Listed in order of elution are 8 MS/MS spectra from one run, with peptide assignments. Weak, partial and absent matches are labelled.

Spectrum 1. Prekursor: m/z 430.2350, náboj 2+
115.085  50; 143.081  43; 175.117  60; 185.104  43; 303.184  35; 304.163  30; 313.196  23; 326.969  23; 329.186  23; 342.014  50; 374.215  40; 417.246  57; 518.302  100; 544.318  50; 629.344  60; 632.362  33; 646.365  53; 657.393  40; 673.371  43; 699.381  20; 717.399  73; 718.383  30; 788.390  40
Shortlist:
1. AAAQTLER	99%
Bond coverage: 5 of 7
Precursor neutral mass: 858.455 Da
Explained peaks:
115.085  50 "a2"; 143.081  43 "b2"; 175.117  60 "y1"; 185.104  43 "?"; 303.184  35 "?"; 304.163  30 "y2"; 313.196  23 "?"; 326.969  23 "?"; 329.186  23 "?"; 342.014  50 "?"; 374.215  40 "?"; 417.246  57 "y3"; 518.302  100 "y4"; 544.318  50 "?"; 629.344  60 "?"; 632.362  33 "?"; 646.365  53 "?"; 657.393  40 "?"; 673.371  43 "?"; 699.381  20 "y6-18"; 717.399  73 "y6"; 718.383  30 "?"; 788.390  40 "?"

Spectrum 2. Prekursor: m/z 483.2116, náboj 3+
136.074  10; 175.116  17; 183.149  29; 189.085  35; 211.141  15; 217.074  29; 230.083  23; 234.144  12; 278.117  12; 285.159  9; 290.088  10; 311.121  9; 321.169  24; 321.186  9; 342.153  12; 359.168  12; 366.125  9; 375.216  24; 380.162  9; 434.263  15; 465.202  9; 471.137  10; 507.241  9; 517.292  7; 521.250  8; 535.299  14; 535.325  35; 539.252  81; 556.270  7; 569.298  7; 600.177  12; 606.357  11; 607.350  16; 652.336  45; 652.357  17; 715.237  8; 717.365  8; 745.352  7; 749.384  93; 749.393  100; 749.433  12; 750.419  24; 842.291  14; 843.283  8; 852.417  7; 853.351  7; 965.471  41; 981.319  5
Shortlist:
1. YM[Oxidation]C[Carbamidomethyl]ENQATISSK	90%
Bond coverage: 6 of 11
Precursor neutral mass: 1446.613 Da
Explained peaks:
136.074  10 "imm(Y)"; 175.116  17 "?"; 183.149  29 "?"; 189.085  35 "?"; 211.141  15 "?"; 217.074  29 "?"; 230.083  23 "?"; 234.144  12 "y2"; 278.117  12 "?"; 285.159  9 "?"; 290.088  10 "?"; 311.121  9 "?"; 321.169  24 "?"; 321.186  9 "?"; 342.153  12 "?"; 359.168  12 "?"; 366.125  9 "?"; 375.216  24 "?"; 380.162  9 "?"; 434.263  15 "y4"; 465.202  9 "?"; 471.137  10 "b3"; 507.241  9 "?"; 517.292  7 "y5-18"; 521.250  8 "?"; 535.299  14 "y5"; 535.325  35 "?"; 539.252  81 "?"; 556.270  7 "?"; 569.298  7 "?"; 600.177  12 "b4"; 606.357  11 "y6"; 607.350  16 "?"; 652.336  45 "?"; 652.357  17 "?"; 715.237  8 "?"; 717.365  8 "y7-17"; 745.352  7 "?"; 749.384  93 "?"; 749.393  100 "?"; 749.433  12 "?"; 750.419  24 "?"; 842.291  14 "b6"; 843.283  8 "?"; 852.417  7 "?"; 853.351  7 "?"; 965.471  41 "?"; 981.319  5 "?"

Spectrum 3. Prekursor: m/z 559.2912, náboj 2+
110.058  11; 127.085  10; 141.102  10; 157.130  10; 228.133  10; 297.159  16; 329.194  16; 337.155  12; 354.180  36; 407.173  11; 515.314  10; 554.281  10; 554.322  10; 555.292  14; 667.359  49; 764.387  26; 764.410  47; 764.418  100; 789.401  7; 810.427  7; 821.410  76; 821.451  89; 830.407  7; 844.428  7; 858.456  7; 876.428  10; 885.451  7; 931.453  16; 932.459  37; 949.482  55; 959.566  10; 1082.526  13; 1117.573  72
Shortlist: unknown
Precursor neutral mass: 1116.568 Da

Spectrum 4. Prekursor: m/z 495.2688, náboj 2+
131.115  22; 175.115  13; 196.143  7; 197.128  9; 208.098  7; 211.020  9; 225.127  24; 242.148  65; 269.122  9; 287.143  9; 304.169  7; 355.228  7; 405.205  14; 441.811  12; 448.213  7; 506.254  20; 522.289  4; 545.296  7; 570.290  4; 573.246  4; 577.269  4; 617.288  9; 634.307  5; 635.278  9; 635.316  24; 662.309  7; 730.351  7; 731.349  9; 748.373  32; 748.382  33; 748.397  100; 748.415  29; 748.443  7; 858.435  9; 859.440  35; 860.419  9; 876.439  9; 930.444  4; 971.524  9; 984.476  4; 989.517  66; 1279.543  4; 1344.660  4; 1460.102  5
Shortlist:
1. LQLETTER	99%
Bond coverage: 6 of 7
Precursor neutral mass: 988.523 Da
Explained peaks:
131.115  22 "?"; 175.115  13 "y1"; 196.143  7 "?"; 197.128  9 "?"; 208.098  7 "?"; 211.020  9 "?"; 225.127  24 "b2-17"; 242.148  65 "b2"; 269.122  9 "?"; 287.143  9 "?"; 304.169  7 "?"; 355.228  7 "b3"; 405.205  14 "y3"; 441.811  12 "?"; 448.213  7 "?"; 506.254  20 "y4"; 522.289  4 "?"; 545.296  7 "?"; 570.290  4 "?"; 573.246  4 "?"; 577.269  4 "?"; 617.288  9 "y5-18"; 634.307  5 "?"; 635.278  9 "?"; 635.316  24 "?"; 662.309  7 "?"; 730.351  7 "?"; 731.349  9 "y6-17"; 748.373  32 "?"; 748.382  33 "y6"; 748.397  100 "?"; 748.415  29 "?"; 748.443  7 "?"; 858.435  9 "y7-18"; 859.440  35 "?"; 860.419  9 "?"; 876.439  9 "y7"; 930.444  4 "?"; 971.524  9 "?"; 984.476  4 "?"; 989.517  66 "precursor"; 1279.543  4 "?"; 1344.660  4 "?"; 1460.102  5 "?"

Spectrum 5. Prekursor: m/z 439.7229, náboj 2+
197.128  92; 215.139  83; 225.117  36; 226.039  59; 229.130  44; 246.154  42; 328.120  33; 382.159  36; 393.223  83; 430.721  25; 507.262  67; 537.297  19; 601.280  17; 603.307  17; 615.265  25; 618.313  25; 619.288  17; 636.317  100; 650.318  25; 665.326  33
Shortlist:
1. EIENFAR	99%
Bond coverage: 4 of 6
Precursor neutral mass: 877.431 Da
Explained peaks:
197.128  92 "?"; 215.139  83 "a2"; 225.117  36 "?"; 226.039  59 "?"; 229.130  44 "y2-17"; 246.154  42 "y2"; 328.120  33 "?"; 382.159  36 "?"; 393.223  83 "y3"; 430.721  25 "precursor-18^2+"; 507.262  67 "y4"; 537.297  19 "?"; 601.280  17 "?"; 603.307  17 "?"; 615.265  25 "b5-18"; 618.313  25 "?"; 619.288  17 "y5-17"; 636.317  100 "y5"; 650.318  25 "?"; 665.326  33 "?"

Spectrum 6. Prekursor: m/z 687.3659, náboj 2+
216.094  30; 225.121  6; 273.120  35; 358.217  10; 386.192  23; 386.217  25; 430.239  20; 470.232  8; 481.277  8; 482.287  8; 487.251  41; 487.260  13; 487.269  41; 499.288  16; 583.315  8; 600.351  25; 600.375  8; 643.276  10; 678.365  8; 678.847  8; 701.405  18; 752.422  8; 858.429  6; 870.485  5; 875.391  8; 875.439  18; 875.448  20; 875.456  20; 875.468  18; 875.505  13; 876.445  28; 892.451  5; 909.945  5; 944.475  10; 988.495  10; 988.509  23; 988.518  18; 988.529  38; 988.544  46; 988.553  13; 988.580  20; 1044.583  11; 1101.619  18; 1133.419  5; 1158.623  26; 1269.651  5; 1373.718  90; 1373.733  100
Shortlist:
1. SQGLM[Oxidation]ALAISPNR	25%
2. SQGM[Oxidation]LALAISPNR	20%
3. SRRGVSETAPASR	5%
Precursor neutral mass: 1372.717 Da
Explained peaks, assuming the first:
216.094  30 "?"; 225.121  6 "?"; 273.120  35 "b3"; 358.217  10 "?"; 386.192  23 "?"; 386.217  25 "y3"; 430.239  20 "?"; 470.232  8 "?"; 481.277  8 "?"; 482.287  8 "?"; 487.251  41 "?"; 487.260  13 "?"; 487.269  41 "?"; 499.288  16 "?"; 583.315  8 "?"; 600.351  25 "?"; 600.375  8 "?"; 643.276  10 "?"; 678.365  8 "precursor-18^2+"; 678.847  8 "precursor-17^2+"; 701.405  18 "?"; 752.422  8 "?"; 858.429  6 "?"; 870.485  5 "?"; 875.391  8 "?"; 875.439  18 "?"; 875.448  20 "?"; 875.456  20 "?"; 875.468  18 "?"; 875.505  13 "?"; 876.445  28 "?"; 892.451  5 "?"; 909.945  5 "?"; 944.475  10 "?"; 988.495  10 "?"; 988.509  23 "?"; 988.518  18 "b10"; 988.529  38 "y9"; 988.544  46 "?"; 988.553  13 "?"; 988.580  20 "?"; 1044.583  11 "?"; 1101.619  18 "y10"; 1133.419  5 "?"; 1158.623  26 "y11"; 1269.651  5 "?"; 1373.718  90 "?"; 1373.733  100 "precursor"

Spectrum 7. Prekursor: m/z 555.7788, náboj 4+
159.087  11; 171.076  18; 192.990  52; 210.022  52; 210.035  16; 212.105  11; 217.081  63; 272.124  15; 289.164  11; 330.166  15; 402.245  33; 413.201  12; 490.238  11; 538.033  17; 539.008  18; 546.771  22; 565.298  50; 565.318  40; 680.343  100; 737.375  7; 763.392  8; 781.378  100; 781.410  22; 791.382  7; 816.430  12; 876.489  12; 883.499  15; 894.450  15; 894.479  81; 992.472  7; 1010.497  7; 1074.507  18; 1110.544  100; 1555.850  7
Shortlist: no reliable match
Precursor neutral mass: 2219.086 Da

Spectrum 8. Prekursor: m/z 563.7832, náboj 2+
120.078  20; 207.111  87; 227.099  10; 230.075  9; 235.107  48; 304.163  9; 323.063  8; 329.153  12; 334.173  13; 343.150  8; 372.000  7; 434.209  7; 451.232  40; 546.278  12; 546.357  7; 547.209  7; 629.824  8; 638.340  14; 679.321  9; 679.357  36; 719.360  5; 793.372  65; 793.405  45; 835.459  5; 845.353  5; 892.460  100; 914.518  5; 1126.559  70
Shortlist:
1. FSVKM[Oxidation]VEDR	75%
Precursor neutral mass: 1125.552 Da
Explained peaks:
120.078  20 "imm(F)"; 207.111  87 "a2"; 227.099  10 "?"; 230.075  9 "?"; 235.107  48 "b2"; 304.163  9 "?"; 323.063  8 "?"; 329.153  12 "?"; 334.173  13 "b3"; 343.150  8 "?"; 372.000  7 "?"; 434.209  7 "?"; 451.232  40 "?"; 546.278  12 "?"; 546.357  7 "?"; 547.209  7 "?"; 629.824  8 "?"; 638.340  14 "?"; 679.321  9 "?"; 679.357  36 "?"; 719.360  5 "?"; 793.372  65 "y6"; 793.405  45 "?"; 835.459  5 "?"; 845.353  5 "?"; 892.460  100 "y7"; 914.518  5 "?"; 1126.559  70 "precursor"

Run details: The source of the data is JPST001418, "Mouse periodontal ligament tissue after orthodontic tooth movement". Sample origin: Mus musculus. The study profiles the extracellular matrix proteome of mouse molar periodontal ligament and how it changes under mechanical loading. Orthodontic tooth movement was induced with a coil spring for 14 days, the contralateral molar served as control, and the mesial (compression) and distal (tension) sides of the ligament were laser-microdissected and analysed separately. Experimental condition: strain: C57BL/6J; material: periodontal ligament, mesial side (compression); treatment: orthodontic tooth movement (Ni-Ti coil spring, 25 gf); time: 14 days. Enzyme used for proteolysis: trypsin. Instrument used: TripleTOF 5600.